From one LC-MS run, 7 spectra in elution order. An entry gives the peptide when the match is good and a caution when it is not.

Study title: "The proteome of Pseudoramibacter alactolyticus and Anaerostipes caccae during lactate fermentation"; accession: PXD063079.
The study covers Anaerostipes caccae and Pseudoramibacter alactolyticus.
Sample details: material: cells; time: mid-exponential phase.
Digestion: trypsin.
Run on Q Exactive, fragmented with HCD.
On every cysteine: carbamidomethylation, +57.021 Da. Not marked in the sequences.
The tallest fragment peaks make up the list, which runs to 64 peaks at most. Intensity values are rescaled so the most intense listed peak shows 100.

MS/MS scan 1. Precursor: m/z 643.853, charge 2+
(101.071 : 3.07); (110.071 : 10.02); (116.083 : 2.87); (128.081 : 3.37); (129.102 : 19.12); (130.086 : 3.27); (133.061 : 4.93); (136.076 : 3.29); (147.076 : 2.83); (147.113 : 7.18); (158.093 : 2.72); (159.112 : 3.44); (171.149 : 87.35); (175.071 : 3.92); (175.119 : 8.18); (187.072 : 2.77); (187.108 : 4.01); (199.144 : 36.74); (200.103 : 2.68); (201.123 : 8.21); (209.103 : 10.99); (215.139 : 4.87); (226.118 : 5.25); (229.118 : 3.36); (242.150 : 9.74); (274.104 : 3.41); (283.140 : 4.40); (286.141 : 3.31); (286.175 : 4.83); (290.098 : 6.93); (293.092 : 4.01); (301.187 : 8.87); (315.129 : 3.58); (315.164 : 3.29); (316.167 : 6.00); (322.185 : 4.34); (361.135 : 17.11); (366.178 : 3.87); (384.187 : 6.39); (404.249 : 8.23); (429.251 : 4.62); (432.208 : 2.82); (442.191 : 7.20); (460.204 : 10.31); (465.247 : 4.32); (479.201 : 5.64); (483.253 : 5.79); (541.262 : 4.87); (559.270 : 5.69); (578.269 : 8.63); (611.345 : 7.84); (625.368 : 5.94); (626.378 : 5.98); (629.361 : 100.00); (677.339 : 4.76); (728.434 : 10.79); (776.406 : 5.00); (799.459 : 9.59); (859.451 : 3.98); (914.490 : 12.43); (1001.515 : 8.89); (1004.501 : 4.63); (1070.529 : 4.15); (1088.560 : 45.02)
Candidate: VVSSDAVPQGTVK - firm
Bonds covered: 8 of 12
What each peak is:
- 629.361: y(6)
- 171.149: a(2)
- 1088.560: y(11)
- 199.144: b(2)
- 129.102: y(1)-H2O
- 361.135: int(SSDA)
- 914.490: y(9)
- 728.434: y(7)
- 799.459: y(8)
- 1001.515: y(10)
- 404.249: y(4)
- 201.123: int(TV)
- 611.345: y(6)-H2O
- 147.113: y(1)
- 290.098: int(SSD)
- 384.187: int(PQGT)
- 483.253: int(PQGTV)
- 559.270: b(6)
- 226.118: int(PQ)
- 541.262: b(6)-H2O
- 286.175: b(3)
- 283.140: int(PQG)
- 1070.529: y(11)-H2O
- 187.108: int(VS)
- 175.071: int(SS)
- 159.112: int(VS-CO)
- 274.104: int(SDA)
- 130.086: y(1)-NH3
- 101.071: immonium Q
- 147.076: int(SS-CO)
- 187.072: int(DA)

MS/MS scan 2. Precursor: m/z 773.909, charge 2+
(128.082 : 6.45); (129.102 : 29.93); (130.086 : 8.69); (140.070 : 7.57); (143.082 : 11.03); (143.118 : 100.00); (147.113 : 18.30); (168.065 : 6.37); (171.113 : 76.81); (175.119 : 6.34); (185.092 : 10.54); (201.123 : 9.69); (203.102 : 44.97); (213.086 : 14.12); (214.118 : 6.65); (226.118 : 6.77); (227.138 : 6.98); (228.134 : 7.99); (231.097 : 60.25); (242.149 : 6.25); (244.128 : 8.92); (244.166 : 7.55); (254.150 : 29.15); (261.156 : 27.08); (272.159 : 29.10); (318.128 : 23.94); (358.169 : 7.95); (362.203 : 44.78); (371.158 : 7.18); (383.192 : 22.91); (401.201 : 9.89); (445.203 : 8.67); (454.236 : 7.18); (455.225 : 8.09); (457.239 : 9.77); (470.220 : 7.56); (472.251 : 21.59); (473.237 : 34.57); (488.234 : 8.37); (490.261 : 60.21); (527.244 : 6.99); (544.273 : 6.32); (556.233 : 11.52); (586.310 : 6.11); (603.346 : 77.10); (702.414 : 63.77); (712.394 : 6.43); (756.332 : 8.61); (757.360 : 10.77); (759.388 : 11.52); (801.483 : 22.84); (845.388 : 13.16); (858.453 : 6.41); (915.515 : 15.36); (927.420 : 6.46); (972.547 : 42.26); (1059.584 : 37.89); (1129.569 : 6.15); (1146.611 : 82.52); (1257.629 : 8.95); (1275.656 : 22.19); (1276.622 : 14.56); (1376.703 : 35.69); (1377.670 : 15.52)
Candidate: AVTESSGNVVIQTNK - firm
Bonds covered: 12 of 14
What each peak is:
- 143.118: a(2)
- 1146.611: y(11)
- 603.346: y(5)
- 171.113: b(2)
- 702.414: y(6)
- 231.097: int(TE)
- 490.261: y(4)
- 203.102: int(TE-CO)
- 362.203: y(3)
- 972.547: y(9)
- 1059.584: y(10)
- 1376.703: y(13)
- 473.237: y(4)-NH3
- 129.102: y(1)-H2O
- 254.150: b(3)-H2O
- 272.159: b(3)
- 261.156: y(2)
- 318.128: int(TES)
- 383.192: b(4)-H2O
- 801.483: y(7)
- 1275.656: y(12)
- 472.251: y(4)-H2O
- 147.113: y(1)
- 213.086: int(TE-H2O)
- 401.201: b(4)
- 457.239: int(IQTN)
- 201.123: int(VT)
- 244.128: y(2)-NH3
- 130.086: y(1)-NH3
- 488.234: b(5)
- 358.169: int(SGNV)
- 470.220: b(5)-H2O
- 244.166: a(3)
- 214.118: int(NV)
- 242.149: int(IQ)

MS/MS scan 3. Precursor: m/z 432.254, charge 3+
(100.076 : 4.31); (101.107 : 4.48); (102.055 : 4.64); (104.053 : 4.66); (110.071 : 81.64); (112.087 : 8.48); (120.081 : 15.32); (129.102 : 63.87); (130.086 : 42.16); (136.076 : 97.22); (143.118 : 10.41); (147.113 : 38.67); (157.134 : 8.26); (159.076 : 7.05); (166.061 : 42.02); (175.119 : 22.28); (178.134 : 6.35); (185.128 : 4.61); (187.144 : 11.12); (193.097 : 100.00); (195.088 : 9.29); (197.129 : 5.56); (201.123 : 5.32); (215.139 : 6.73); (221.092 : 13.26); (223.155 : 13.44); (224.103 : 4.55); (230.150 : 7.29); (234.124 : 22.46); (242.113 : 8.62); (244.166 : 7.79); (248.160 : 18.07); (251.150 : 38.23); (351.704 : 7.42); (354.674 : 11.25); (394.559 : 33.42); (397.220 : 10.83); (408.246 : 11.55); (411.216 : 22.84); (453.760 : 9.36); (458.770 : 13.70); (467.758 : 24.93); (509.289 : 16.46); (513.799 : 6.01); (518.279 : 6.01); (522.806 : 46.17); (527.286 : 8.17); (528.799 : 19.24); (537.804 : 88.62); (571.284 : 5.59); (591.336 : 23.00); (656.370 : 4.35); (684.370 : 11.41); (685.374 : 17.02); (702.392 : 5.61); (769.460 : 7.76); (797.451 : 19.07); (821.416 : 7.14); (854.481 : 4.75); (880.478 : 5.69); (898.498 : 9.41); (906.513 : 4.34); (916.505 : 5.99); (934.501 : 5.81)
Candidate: IHGIDREILTK - firm
Bonds covered: 6 of 10
What each peak is:
- 110.071: immonium H
- 129.102: y(1)-H2O
- 522.806: y(9)++
- 130.086: y(1)-NH3
- 147.113: y(1)
- 251.150: b(2)
- 394.559: y(10)+++
- 467.758: b(8)++
- 591.336: y(10)++
- 411.216: b(7)++
- 248.160: y(2)
- 223.155: a(2)
- 112.087: immonium R-NH3
- 230.150: y(2)-H2O
- 513.799: y(9)-H2O++
- 916.505: b(8)-H2O
- 934.501: b(8)
- 102.055: immonium E
- 101.107: immonium K
- 906.513: a(8)

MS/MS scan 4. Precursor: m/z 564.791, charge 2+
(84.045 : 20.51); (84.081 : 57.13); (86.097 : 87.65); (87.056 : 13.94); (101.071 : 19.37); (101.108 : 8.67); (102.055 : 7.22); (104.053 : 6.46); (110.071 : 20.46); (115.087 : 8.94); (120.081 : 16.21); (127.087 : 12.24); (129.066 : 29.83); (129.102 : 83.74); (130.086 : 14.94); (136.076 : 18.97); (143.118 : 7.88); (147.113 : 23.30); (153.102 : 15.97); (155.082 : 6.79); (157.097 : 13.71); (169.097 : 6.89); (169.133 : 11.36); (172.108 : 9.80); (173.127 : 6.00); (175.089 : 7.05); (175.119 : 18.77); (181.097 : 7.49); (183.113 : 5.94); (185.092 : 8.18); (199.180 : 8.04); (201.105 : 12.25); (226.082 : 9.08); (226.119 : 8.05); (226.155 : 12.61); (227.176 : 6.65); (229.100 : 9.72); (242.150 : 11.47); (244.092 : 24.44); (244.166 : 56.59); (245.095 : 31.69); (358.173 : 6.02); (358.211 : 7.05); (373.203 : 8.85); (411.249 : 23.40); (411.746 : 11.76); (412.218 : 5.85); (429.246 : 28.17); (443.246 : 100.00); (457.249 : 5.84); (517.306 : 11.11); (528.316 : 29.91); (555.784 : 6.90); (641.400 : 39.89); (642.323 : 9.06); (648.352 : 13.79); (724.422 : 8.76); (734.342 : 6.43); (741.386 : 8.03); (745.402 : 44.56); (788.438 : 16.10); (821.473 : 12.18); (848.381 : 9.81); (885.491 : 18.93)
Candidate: AGDPM[Oxidation]LVANPK - firm
Bonds covered: 9 of 10
What each peak is:
- 443.246: y(8)++
- 86.097: immonium L/I
- 129.102: y(1)-H2O
- 84.081: immonium K-NH3
- 244.166: y(2)
- 641.400: y(6)
- 245.095: int(PM[Oxidation])
- 528.316: y(5)
- 129.066: b(2)
- 429.246: y(4)
- 244.092: b(3)
- 411.249: y(8)-CH4SO++
- 147.113: y(1)
- 101.071: a(2)
- 885.491: y(8)
- 788.438: y(7)
- 130.086: y(1)-NH3
- 87.056: immonium N
- 226.155: y(2)-H2O
- 226.082: b(3)-H2O
- 101.108: immonium K
- 358.211: y(3)
- 555.784: p-H2O++
- 104.053: immonium M
- 412.218: y(4)-NH3
- 457.249: int(PM[Oxidation]LV)

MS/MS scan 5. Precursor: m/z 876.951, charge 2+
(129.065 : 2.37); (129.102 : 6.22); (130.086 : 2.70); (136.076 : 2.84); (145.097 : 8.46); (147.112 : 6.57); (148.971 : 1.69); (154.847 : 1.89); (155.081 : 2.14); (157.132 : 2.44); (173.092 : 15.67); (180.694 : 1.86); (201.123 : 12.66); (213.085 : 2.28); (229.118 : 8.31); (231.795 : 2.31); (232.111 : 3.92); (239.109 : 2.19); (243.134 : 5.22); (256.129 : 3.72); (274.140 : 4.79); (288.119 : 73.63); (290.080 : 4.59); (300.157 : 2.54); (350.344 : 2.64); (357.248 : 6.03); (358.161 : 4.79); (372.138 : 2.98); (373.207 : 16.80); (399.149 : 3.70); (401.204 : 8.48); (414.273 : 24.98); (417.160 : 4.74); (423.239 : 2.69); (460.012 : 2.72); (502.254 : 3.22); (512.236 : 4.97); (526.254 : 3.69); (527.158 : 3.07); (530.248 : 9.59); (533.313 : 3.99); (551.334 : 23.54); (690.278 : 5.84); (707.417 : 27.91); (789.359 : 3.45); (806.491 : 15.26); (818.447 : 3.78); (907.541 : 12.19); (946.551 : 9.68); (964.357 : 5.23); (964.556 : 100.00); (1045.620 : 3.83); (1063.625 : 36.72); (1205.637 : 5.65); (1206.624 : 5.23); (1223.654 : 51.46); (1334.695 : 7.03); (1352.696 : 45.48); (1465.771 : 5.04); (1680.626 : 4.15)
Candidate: TADIECVGTVGVHGPIK - firm
Bonds covered: 13 of 16
What each peak is:
- 964.556: y(10)
- 288.119: b(3)
- 1223.654: y(12)
- 1352.696: y(13)
- 1063.625: y(11)
- 707.417: y(7)
- 414.273: y(4)
- 551.334: y(5)
- 373.207: a(4)
- 173.092: b(2)
- 806.491: y(8)
- 201.123: int(TV)
- 907.541: y(9)
- 946.551: y(10)-H2O
- 530.248: b(5)
- 401.204: b(4)
- 145.097: a(2)
- 229.118: int(DI)
- 1334.695: y(13)-H2O
- 147.112: y(1)
- 129.102: y(1)-H2O
- 357.248: y(3)
- 690.278: b(6)
- 1205.637: y(12)-H2O
- 1206.624: y(12)-NH3
- 243.134: int(IE)
- 1465.771: y(14)
- 512.236: b(5)-H2O
- 358.161: int(DIE)
- 290.080: int(EC)
- 1045.620: y(11)-H2O
- 789.359: b(7)
- 502.254: a(5)
- 130.086: y(1)-NH3
- 300.157: int(ADI)
- 155.081: b(2)-H2O

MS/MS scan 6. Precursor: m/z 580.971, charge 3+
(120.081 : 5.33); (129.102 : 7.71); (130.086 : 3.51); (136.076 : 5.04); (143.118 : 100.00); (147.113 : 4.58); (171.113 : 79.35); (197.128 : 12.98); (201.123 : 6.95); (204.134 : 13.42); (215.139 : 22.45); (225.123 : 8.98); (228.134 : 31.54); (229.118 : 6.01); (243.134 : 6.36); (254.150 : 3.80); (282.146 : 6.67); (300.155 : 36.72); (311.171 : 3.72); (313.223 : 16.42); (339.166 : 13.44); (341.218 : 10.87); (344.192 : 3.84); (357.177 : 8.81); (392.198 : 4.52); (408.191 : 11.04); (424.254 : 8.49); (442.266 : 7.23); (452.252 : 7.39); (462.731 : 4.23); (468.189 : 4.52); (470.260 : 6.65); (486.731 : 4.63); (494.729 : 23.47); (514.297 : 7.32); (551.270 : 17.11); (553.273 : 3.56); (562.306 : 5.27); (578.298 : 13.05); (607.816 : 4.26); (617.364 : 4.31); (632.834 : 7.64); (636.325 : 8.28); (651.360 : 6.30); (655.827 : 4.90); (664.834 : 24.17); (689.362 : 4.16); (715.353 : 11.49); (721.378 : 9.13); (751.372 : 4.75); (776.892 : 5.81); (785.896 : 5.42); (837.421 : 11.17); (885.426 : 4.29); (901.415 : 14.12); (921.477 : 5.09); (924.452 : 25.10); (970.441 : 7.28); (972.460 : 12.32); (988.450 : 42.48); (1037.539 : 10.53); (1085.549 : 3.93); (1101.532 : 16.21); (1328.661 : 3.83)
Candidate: AVELGGLISGEHGIGM[Oxidation]GK - firm
Bonds covered: 13 of 17
What each peak is:
- 143.118: a(2)
- 171.113: b(2)
- 988.450: y(10)
- 300.155: b(3)
- 228.134: int(LGG)
- 924.452: y(10)-CH4SO
- 664.834: y(14)++
- 494.729: y(10)++
- 215.139: int(EL-CO)
- 551.270: y(11)++
- 1101.532: y(11)
- 901.415: y(9)
- 204.134: y(2)
- 578.298: y(6)
- 715.353: y(7)
- 837.421: y(9)-CH4SO
- 408.191: y(4)
- 341.218: int(LGGL)
- 1037.539: y(11)-CH4SO
- 721.378: y(15)++
- 225.123: int(EL-H2O)
- 357.177: int(ELGG)
- 636.325: y(13)++
- 129.102: y(1)-H2O
- 632.834: y(14)-CH4SO++
- 452.252: b(5)-H2O
- 514.297: y(6)-CH4SO
- 970.441: y(10)-H2O
- 442.266: a(5)
- 201.123: int(IS)
- 282.146: b(3)-H2O
- 470.260: b(5)
- 243.134: int(EL)
- 651.360: y(7)-CH4SO
- 229.118: int(VE)
- 776.892: y(16)-H2O++
- 785.896: y(16)++
- 655.827: y(14)-H2O++
- 147.113: y(1)
- 607.816: y(12)++
- 462.731: y(10)-CH4SO++
- 344.192: y(4)-CH4SO
- 1328.661: y(14)
- 130.086: y(1)-NH3

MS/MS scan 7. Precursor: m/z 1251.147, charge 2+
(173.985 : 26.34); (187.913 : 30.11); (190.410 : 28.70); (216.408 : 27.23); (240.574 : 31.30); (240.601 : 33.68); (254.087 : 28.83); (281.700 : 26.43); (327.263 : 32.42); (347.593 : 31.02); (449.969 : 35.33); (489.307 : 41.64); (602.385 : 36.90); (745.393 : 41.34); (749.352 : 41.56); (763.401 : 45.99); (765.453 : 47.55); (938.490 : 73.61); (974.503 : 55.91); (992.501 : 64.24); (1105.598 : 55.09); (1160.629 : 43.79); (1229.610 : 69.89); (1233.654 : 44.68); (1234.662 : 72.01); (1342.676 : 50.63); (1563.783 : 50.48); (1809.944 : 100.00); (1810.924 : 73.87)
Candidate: EAEAYKGPSLIIGYAPCINHGIK - tentative
What each peak is:
- 1809.944: y(17)
- 938.490: y(8)
- 1229.610: y(11)
- 992.501: y(9)-NH3
- 1342.676: y(12)
- 1563.783: b(15)
- 749.352: b(7)